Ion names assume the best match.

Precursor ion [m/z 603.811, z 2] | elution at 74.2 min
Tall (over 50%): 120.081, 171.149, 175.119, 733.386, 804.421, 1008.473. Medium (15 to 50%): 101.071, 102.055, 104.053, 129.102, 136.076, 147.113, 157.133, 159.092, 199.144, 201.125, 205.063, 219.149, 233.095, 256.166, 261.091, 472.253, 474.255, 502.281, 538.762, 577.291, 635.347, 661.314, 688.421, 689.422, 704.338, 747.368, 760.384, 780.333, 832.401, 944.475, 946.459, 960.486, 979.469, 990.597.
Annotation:
171.149 a2+
1008.473 y10+
733.386 y7+
804.421 y8+
175.119 y1+
104.053 imm. M
944.475 y10-CH4SO+
577.291 y5+
199.144 b2+
256.166 b3+
Suggested sequence: VVGM(ox)AGVLDSSR [99%]
Elemental formula: C49H87N15O18S | Explained intensity: 39% | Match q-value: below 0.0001 | Order not shown by the fragments: G6-V7, L8-S11

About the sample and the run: Proteins were digested with trypsin. The fragmentation method was HCD, and the measurements were made on Orbitrap Exploris 480.